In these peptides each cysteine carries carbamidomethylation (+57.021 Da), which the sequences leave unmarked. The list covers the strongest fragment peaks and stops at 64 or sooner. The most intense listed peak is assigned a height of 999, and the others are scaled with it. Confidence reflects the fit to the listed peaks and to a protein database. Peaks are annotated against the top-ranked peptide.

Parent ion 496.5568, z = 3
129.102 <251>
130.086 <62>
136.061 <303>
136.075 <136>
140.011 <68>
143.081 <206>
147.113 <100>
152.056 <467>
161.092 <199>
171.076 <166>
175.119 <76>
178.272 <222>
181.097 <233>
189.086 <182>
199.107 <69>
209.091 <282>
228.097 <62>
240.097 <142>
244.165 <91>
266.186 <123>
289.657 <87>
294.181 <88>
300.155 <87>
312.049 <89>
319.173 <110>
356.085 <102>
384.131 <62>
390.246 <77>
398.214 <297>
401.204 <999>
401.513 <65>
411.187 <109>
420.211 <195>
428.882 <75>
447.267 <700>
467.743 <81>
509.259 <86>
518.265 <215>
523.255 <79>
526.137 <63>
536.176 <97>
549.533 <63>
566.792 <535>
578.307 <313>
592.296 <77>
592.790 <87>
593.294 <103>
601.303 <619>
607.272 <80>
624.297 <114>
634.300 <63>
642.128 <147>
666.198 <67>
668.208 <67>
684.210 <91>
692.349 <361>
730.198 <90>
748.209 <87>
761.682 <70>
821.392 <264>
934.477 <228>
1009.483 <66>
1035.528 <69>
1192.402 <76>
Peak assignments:
mz,ion
147.113,y1 +K
390.246,y3 +SR
447.267,y4 +G
578.307,y5 +M
289.657,y5 2+
692.349,y6 +N
821.392,y7 +E
934.477,y8 +L
467.743,y8 2+
1035.528,y9 +T
518.265,y9 2+
566.792,y10 2+ +P
189.086,b2 +ST
356.085,b3 +S(ph)
129.102,y1-H2O
130.086,y1-NH3
509.259,y9-H2O 2+
601.303,y11-H3PO4 2+
171.076,b2-H2O
536.176,b5-H2O
161.092,a2
181.097,int. PT-H2O
199.107,int. PT
Likeliest peptide: STS(ph)PTLENMGSRK 98%
Explained intensity: 47%
Precursor neutral mass: 1486.649 Da

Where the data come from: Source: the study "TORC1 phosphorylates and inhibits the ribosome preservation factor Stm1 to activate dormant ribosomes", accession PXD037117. The study covers Saccharomyces cerevisiae and Homo sapiens. The study asks how TORC1 controls dormant ribosomes held by the preservation factor Stm1 under rapamycin or nitrogen starvation, and whether TORC1 phosphorylates Stm1 on re-feeding; the mammalian ortholog SERBP1 is also studied. The sample: extract: phosphopeptides (Fe(III)-IMAC enrichment). Recorded on Orbitrap Fusion Lumos.